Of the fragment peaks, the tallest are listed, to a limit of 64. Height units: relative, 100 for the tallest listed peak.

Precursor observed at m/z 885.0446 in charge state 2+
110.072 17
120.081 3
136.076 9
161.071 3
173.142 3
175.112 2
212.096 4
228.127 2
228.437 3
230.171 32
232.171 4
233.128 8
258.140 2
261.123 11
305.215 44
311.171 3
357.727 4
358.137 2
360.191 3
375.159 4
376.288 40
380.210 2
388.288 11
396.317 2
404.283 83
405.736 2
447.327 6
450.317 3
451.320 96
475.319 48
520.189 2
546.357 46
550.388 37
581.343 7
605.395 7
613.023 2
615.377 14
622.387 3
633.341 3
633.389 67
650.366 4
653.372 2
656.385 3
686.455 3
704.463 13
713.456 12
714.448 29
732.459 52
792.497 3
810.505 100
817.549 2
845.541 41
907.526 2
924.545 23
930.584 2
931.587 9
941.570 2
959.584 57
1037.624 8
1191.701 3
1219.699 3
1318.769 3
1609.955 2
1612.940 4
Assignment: [+304.2071]-VAASVLNPYVK[+304.2071]
Confidence in the match: 0.99
Chemical formula: C70[13C]14H139N15[15N]4O21
Monoisotopic mass: 1768.0744 Da
Mass error: +0.1 ppm
Explained intensity: 86%
Measured neutral mass: 1768.075 Da
Residues whose order the peaks leave open: none
Ions assigned: 451.32 y1 | 550.39 y2 | 713.46 y3 | 810.51 y4 | 924.55 y5 | 1037.62 y6 | 404.28 b1 | 475.32 b2 | 546.36 b3 | 633.39 b4 | 732.46 b5 | 845.54 b6 | 959.58 b7 | 1219.70 b9 | 1318.77 b10 | 792.50 y4-H2O | 907.53 y5-NH3 | 615.38 b4-H2O | 714.45 b5-H2O | 941.57 b7-H2O | 376.29 a1 | 447.33 a2 | 605.40 a4 | 704.46 a5 | 817.55 a6 | 931.59 a7 | 1191.70 a9 | 233.13 internal-PY-CO | 261.12 internal-PY | 360.19 internal-PYV | 136.08 imm(Y) | 305.22 tag ion

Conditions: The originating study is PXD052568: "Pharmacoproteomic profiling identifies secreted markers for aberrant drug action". The material is from Homo sapiens. Sample details: strain: HepaRG. Enzymatic digestion was performed using trypsin.